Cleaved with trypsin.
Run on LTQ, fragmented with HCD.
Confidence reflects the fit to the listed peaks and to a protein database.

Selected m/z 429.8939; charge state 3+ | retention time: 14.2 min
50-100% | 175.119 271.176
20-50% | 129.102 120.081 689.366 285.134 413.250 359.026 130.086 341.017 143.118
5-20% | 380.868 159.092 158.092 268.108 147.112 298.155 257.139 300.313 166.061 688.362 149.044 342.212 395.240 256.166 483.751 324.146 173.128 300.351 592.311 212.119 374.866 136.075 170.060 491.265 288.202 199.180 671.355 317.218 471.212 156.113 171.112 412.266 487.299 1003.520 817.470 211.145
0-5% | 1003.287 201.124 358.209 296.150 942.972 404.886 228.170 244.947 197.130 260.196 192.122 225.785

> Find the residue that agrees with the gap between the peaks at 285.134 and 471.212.
Subtraction gives 186.078, which matches the residue mass of tryptophan (W) (186.079).

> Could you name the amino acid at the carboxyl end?
K, that is, lysine.

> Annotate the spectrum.
120.081 (F immonium), 129.102 (y1-H2O), 130.086 (y1-NH3), 147.112 (y1), 159.092 (W immonium), 257.139 (a2), 260.196 (y2), 285.134 (b2), 317.218 (y3), 380.868 (y9 3+), 471.212 (b3), 491.265 (y4), 592.311 (y5), 671.355 (y6-H2O), 689.366 (y6)

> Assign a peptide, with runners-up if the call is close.
FHWKPTC[+71.0371]GIK
Match probability: 0.90
Could also be: none in contention